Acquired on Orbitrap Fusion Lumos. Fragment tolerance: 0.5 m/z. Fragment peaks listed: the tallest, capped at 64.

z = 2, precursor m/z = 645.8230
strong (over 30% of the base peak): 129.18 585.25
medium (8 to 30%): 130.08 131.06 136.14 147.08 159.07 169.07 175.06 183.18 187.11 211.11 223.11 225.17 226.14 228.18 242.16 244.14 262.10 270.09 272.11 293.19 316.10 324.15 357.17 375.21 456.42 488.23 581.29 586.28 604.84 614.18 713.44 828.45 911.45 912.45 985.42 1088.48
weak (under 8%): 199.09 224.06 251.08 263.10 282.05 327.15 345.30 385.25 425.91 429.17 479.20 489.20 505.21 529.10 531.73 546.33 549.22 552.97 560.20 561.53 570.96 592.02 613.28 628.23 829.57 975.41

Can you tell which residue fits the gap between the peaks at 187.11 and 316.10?
Subtraction gives 128.99, which matches the residue mass of glutamate (E) (129.04).

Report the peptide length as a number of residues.
11 amino acid residues.

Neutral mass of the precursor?
Mass (neutral) 1289.631 Da, computed as (m/z − 1.00728) × 2.

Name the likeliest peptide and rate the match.
(+42.01)-SGEM(+15.99)DKPLISR
Probability: 99%

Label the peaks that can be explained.
175.06 is y1; 262.10 is y2; 375.21 is y3; 585.25 is y5; 293.19 is y5++; 713.44 is y6; 828.45 is y7; 975.41 is y8; 552.97 is y9++; 581.29 is y10++; 187.11 is b2; 316.10 is b3; 244.14 is y2-H2O; 479.20 is y8-H2O++; 169.07 is b2-H2O; 560.20 is b5-H2O; 159.07 is a2; 1088.48 is a10; 357.17 is y3-H2O or y6++; 488.23 is y4 or y8++; 586.28 is y5 M+1; 829.57 is y7 M+1

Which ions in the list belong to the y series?
y1, y2, y3, y5, y6, y7, y8, y9 and y10.

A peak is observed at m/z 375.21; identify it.
m/z 375.21: y3, the last 3 residues (ISR), charge 1+.